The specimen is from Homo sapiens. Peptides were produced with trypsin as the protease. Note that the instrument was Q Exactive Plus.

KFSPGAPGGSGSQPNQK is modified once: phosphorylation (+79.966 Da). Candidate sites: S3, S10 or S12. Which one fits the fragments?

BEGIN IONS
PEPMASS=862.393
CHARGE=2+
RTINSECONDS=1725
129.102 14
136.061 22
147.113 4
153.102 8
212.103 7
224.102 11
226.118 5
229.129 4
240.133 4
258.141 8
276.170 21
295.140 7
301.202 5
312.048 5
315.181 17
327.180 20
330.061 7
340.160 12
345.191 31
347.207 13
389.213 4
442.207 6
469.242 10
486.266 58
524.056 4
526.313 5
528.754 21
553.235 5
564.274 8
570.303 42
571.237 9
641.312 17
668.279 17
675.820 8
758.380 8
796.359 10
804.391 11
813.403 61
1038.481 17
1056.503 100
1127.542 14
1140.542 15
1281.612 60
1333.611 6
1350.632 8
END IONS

The ion evidence from y11++ at 528.754, y11 at 1056.503 and y14 at 1281.612 matches a modified S3 and not a modification on S10. The observation of y11++ at 528.754, y11 at 1056.503 and y14 at 1281.612 is consistent with S3 and inconsistent with S12. It sits on S3: KFS[Phospho]PGAPGGSGSQPNQK.

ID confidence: confident
Peaks accounted for: y11 = 1056.503 | p-H3PO4++ = 813.403 | y14 = 1281.612 | y4 = 486.266 | b6-H3PO4 = 570.303 | b3-H3PO4 = 345.191 | b2 = 276.170 | y11++ = 528.754 | b6 = 668.279 | y14++ = 641.312 | b13-H3PO4 = 1140.542 | y1-H2O = 129.102 | y12 = 1127.542 | int QPN = 340.160 | y4-NH3 = 469.242 | y15-H3PO4++ = 675.820 | y15-H3PO4 = 1350.632 | y7 = 758.380 | y2-NH3 = 258.141 | y12++ = 564.274 | int PN = 212.103 | int QP = 226.118 | y3 = 389.213 | y1 = 147.113